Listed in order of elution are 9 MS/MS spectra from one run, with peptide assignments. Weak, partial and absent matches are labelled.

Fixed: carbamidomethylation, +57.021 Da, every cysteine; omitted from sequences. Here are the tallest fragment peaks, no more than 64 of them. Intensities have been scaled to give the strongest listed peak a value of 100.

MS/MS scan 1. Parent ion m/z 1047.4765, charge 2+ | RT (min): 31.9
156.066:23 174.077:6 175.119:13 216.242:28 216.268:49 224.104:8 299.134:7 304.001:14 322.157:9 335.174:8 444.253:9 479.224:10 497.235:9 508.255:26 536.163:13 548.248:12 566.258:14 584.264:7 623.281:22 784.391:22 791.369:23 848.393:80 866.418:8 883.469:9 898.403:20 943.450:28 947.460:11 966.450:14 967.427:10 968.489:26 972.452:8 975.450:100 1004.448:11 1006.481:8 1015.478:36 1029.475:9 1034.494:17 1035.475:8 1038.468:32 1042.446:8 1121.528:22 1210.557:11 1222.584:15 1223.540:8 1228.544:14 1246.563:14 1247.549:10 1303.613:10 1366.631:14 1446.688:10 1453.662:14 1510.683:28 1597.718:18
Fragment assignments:
y(1) +R 175.119
y(2) +M[+15.9949] 322.157
y(4) +SV 508.255
y(5) +D 623.281
y(7) +PA 791.369
y(8) +G 848.393
y(9) +V 947.460
y(10) +S 1034.494
y(11) +S 1121.528
y(12) +T 1222.584
y(14) +GS 1366.631
y(15) +S 1453.662
y(16) +G 1510.683
y(17) +S 1597.718
y(19)(2+) +PT 898.403
y(21)(2+) +PG 975.450
b(4) 299.134
b(6) +PT 497.235
b(7) +S 584.264
b(15) 1246.563
y(8)-CH4SO 784.391
y(9)-CH4SO 883.469
y(16)-CH4SO 1446.688
y(21)-CH4SO(2+) 943.450
y(21)-H2O(2+) 966.450
b(3)-H2O 224.104
b(6)-H2O 479.224
b(7)-H2O 566.258
b(13)-H2O 1042.446
b(15)-H2O 1228.544
precursor-CH4SO(2+) 1015.478
precursor-H2O(2+) 1038.468
Candidate sequences:
#1 SGPGPTSGSGSTSSVGPADSVM[+15.9949]R (prob. 99%)
Intensity explained: 70%

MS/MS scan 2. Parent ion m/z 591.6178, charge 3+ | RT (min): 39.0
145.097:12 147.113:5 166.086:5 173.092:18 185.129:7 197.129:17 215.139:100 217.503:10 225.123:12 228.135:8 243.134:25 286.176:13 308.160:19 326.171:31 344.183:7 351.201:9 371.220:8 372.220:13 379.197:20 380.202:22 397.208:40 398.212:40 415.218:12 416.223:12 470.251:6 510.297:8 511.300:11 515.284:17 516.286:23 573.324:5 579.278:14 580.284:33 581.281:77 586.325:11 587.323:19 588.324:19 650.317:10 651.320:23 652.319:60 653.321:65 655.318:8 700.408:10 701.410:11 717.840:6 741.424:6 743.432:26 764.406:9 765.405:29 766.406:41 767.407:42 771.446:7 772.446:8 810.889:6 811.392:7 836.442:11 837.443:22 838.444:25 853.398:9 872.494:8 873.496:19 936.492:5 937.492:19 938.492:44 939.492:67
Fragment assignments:
y(1) +K 147.113
y(7) 743.432
y(7)(2+) 372.220
b(2) +VQ 228.135
Candidate sequences:
#1 VQVQDNEGCPVEATVK (prob. 60%)

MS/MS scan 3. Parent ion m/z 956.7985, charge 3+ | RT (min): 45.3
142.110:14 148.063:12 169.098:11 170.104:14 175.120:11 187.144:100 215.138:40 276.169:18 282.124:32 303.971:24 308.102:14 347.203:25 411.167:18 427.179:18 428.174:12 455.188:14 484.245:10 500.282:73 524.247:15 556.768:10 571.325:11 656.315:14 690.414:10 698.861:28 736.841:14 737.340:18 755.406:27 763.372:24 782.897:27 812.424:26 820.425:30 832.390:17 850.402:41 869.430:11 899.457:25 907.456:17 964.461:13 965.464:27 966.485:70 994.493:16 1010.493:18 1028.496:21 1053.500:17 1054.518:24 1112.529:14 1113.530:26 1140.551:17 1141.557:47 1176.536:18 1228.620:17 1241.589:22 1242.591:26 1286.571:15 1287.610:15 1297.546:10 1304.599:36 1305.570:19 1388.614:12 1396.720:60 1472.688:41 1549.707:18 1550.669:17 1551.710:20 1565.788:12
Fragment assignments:
y(5) 500.282
y(6) +A 571.325
y(8) +PS 755.406
y(9) +G 812.424
y(10) +S 899.457
y(11) +E 1028.496
y(13) +SL 1228.620
y(15) +PA 1396.720
y(15)(2+) 698.861
y(17)(2+) +PA 782.897
y(23)(2+) 1053.500
b(8) 763.372
b(9) +S 850.402
b(13) 1176.536
b(14) +Q 1304.599
b(16) +PA 1472.688
b(16)(2+) 736.841
y(11)-H2O 1010.493
b(9)-H2O 832.390
b(14)-H2O 1286.571
b(17)-H2O 1551.710
b(25)-H2O(2+) 1140.551
int PGGDQ 455.188
b(16)(2+) M+1 737.340
Candidate sequences:
#1 TAHPADAVSPGGDQPAPASLESGPSAPGAQK (prob. 90%)
Intensity explained: 42%

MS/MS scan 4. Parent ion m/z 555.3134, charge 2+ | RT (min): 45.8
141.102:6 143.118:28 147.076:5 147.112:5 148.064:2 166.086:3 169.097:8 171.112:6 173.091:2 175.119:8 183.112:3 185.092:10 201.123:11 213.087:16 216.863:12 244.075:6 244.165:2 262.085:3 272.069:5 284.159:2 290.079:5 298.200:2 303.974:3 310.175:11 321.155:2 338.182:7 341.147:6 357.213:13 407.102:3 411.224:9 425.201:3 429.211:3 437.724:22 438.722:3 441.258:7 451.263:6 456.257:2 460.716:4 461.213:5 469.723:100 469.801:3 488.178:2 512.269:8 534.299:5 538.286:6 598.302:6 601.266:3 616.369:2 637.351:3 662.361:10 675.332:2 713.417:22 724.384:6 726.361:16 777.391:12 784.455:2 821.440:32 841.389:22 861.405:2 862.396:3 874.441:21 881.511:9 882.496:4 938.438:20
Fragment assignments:
y(1) +K 147.112
y(2) +P 244.165
y(6) 616.369
y(7) +P 713.417
y(7)(2+) 357.213
y(8) +A 784.455
y(9) +P 881.511
y(9)(2+) 441.258
a(2) 201.123
Candidate sequences:
#1 EVPAPSALTPK (prob. 90%)
Intensity explained: 13%

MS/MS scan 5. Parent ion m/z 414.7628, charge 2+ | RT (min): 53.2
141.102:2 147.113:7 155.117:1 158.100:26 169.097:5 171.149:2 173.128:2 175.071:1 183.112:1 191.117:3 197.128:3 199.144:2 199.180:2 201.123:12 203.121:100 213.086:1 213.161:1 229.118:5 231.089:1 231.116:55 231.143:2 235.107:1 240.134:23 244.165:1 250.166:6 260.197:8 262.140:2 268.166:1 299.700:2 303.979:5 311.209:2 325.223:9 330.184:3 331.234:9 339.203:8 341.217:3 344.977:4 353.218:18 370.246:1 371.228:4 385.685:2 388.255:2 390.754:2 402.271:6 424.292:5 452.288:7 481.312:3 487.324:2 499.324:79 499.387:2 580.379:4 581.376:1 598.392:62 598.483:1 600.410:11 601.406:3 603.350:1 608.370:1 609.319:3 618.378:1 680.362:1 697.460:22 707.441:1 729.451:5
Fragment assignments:
y(1) +K 147.113
y(2) +L 260.197
y(3) +Q 388.255
y(4) +V 487.324
y(4)(2+) 244.165
y(5) +L 600.410
y(6) +E 729.451
b(2) +VE 229.118
y(3)-H2O 370.246
y(3)-NH3 371.228
a(2) 201.123
Candidate sequences:
#1 VELVQLK (prob. 90%)
Intensity explained: 10%

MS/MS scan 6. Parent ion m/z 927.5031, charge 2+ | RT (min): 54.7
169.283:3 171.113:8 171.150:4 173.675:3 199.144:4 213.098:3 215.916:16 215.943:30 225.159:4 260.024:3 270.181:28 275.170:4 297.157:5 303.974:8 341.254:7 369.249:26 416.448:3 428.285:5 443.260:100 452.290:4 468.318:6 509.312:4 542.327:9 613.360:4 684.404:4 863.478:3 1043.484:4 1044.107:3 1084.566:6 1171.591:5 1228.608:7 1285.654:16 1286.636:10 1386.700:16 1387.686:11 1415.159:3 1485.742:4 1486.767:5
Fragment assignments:
y(2) +QK 275.170
y(4) +PA 443.260
y(5) +V 542.327
y(6) +A 613.360
y(7) +A 684.404
y(11) 1084.566
y(12) +S 1171.591
y(13) +G 1228.608
y(14) +G 1285.654
y(15) +T 1386.700
y(16) +V 1485.742
b(2) +AV 171.113
b(3) +V 270.181
b(4) +V 369.249
b(5) +V 468.318
a(4) 341.254
int VV-CO 171.150
int VV 199.144
int PAQ 297.157
Candidate sequences:
#1 AVVVVTGGSGVEDAAVPAQK (prob. 99%)
Intensity explained: 68%

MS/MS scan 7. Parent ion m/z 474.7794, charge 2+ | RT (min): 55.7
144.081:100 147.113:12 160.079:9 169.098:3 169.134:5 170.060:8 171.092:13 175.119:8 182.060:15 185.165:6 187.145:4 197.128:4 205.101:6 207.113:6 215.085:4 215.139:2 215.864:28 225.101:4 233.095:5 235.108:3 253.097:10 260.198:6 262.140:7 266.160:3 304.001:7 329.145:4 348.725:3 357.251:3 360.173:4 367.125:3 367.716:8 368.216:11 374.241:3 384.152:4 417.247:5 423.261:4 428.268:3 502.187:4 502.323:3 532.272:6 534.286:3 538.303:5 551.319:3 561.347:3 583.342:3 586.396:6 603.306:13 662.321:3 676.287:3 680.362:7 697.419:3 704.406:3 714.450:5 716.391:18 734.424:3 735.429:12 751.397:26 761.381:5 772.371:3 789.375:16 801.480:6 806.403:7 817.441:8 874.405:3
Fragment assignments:
y(1) +K 147.113
y(2) +L 260.198
y(3) +N 374.241
y(5) +IV 586.396
y(6) +Q 714.450
y(7) +S 801.480
b(2) +FS 235.108
y(6)-NH3 697.419
a(2) 207.113
Candidate sequences:
#1 FSQIVNLK (prob. 90%)
Intensity explained: 10%

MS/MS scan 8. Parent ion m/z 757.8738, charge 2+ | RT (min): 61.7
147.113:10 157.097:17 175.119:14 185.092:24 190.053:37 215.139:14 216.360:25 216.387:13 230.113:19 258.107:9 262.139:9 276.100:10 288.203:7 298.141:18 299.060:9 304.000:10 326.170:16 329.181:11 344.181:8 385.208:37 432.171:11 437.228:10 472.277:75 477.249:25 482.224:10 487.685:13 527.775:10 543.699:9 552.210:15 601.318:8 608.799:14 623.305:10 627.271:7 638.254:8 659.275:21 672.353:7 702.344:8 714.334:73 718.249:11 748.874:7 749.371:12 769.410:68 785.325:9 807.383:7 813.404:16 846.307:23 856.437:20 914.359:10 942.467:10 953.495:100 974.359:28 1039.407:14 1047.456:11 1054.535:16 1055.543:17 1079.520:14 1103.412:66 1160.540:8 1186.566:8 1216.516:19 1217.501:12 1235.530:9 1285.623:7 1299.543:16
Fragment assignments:
y(1) +R 175.119
y(6) 714.334
y(7) +V 813.404
y(10) +MEL 1186.566
y(11) +V 1285.623
b(2) +TQ 230.113
b(3) +V 329.181
b(6) +MEL 702.344
y(3)-NH3 432.171
precursor-H2O(2+) 748.874
precursor-NH3(2+) 749.371
Candidate sequences:
#1 TQVMELVPPANCR (prob. 99%)
Intensity explained: 16%

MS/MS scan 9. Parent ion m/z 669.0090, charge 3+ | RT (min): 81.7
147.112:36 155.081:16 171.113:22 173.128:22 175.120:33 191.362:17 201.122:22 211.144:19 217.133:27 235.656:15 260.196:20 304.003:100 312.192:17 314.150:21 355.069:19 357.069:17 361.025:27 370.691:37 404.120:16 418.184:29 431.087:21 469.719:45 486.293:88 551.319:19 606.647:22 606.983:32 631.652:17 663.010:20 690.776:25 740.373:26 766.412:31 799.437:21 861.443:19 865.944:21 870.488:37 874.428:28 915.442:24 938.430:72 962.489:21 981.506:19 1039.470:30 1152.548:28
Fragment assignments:
y(1) +K 147.112
y(8) 938.430
y(8)(2+) 469.719
y(9) +T 1039.470
y(10) +L 1152.548
b(2) +LP 211.144
b(3) +T 312.192
b(7) 740.373
b(7)(2+) 370.691
y(8)-CH4SO 874.428
precursor-H2O(3+) 663.010
Candidate sequences:
#1 LPTFGSHILTPAEM[+15.9949]EAFK (prob. 90%)
Intensity explained: 30%

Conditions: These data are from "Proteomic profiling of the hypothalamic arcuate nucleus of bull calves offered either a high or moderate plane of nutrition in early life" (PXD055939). The sample analysed here came from Bos taurus. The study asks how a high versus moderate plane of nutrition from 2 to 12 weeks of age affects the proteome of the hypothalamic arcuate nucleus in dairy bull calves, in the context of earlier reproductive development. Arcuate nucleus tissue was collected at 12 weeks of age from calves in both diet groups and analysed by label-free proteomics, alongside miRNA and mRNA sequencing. Proteins were subjected to digestion with trypsin. For these measurements the instrument was Q Exactive HF and fragmentation was done by HCD.